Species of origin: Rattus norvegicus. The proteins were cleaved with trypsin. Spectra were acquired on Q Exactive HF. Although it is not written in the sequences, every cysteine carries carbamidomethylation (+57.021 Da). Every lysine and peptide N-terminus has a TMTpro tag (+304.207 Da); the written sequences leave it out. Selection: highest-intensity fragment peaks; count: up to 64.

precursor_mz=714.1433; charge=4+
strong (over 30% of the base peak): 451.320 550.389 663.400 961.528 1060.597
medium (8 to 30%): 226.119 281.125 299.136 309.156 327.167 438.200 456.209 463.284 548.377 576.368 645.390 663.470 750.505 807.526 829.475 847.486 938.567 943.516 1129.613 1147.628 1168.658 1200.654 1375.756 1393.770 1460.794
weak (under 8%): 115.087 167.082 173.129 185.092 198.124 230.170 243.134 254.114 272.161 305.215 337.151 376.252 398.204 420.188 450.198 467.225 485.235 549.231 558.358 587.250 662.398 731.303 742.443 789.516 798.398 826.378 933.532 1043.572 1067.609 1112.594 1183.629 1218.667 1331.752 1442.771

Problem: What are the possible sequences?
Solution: ASISPSNVSALEPQTEMGSIVK (99%)

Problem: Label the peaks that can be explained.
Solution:
mz,ion
451.32,y1
550.39,y2
663.47,y3
750.51,y4
807.53,y5
938.57,y6
1067.61,y7
1168.66,y8
1393.77,y10
376.25,b1
463.28,b2
576.37,b3
663.40,b4
847.49,b6
961.53,b7
1060.60,b8
1147.63,b9
1218.67,b10
1331.75,b11
1460.79,b12
789.52,y5-H2O
1375.76,y10-H2O
558.36,b3-H2O
645.39,b4-H2O
742.44,b5-H2O
829.48,b6-H2O
943.52,b7-H2O
1043.57,b8-NH3
1129.61,b9-H2O
1200.65,b10-H2O
1442.77,b12-H2O
548.38,a3
933.53,a7
167.08,int. SP-H2O
185.09,int. SP
198.12,int. PQ-CO
226.12,int. PQ
243.13,int. LE
272.16,int. SAL
281.13,int. PSN-H2O
299.14,int. PSN
309.16,int. PQT-H2O
327.17,int. PQT
398.20,int. PSNV
456.21,int. EPQT
485.24,int. PSNVS
587.25,int. PQTEM
305.22,intact tag

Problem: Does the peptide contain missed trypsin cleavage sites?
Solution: It has none.

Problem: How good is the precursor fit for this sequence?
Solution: The deviation from the calculated m/z of 714.1435 is -0.3 ppm.

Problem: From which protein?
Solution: Reticulon-4 (Rtn4, Q9JK11), residues 919 to 940.